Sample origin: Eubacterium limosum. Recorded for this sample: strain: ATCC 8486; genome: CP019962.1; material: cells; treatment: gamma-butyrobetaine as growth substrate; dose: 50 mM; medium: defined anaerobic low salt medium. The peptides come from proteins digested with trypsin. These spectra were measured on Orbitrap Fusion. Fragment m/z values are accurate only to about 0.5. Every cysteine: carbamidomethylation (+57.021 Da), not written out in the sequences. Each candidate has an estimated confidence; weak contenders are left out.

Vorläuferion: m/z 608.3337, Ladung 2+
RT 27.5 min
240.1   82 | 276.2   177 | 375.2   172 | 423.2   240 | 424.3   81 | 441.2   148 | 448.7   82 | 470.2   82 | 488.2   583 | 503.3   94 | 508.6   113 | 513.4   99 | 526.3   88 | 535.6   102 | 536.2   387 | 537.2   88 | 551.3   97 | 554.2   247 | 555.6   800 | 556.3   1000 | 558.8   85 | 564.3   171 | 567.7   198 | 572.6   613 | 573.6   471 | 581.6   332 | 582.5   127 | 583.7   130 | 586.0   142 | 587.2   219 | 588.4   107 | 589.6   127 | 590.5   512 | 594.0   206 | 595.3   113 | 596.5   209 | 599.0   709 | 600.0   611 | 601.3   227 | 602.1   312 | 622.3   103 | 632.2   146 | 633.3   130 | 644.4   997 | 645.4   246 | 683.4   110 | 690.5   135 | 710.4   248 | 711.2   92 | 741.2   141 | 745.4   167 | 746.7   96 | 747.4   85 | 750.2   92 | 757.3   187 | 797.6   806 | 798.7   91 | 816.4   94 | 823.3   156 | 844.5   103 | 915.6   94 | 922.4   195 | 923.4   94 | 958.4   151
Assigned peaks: y2 (276.2) | y3 (375.2) | y4 (488.2) | y5 (587.2) | y6 (644.4) | y7 (757.3) | y8 (844.5) | y9 (958.4) | b2-H2O (240.1) | b4-H2O (441.2) | b5-H2O (554.2) | b7-H2O (710.4) | b8-H2O (823.3) | b9-H2O (922.4) | p-H2O++ (599.0) | y5 iso1 (588.4) | y6 iso1 (645.4)
Best hit: EQNSLGVLVEK
How sure: 99%
PTMs: none
Chemical formula: C52H90N14O19
Intensity explained: 31%
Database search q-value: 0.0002
Precursor neutral mass: 1214.653 Da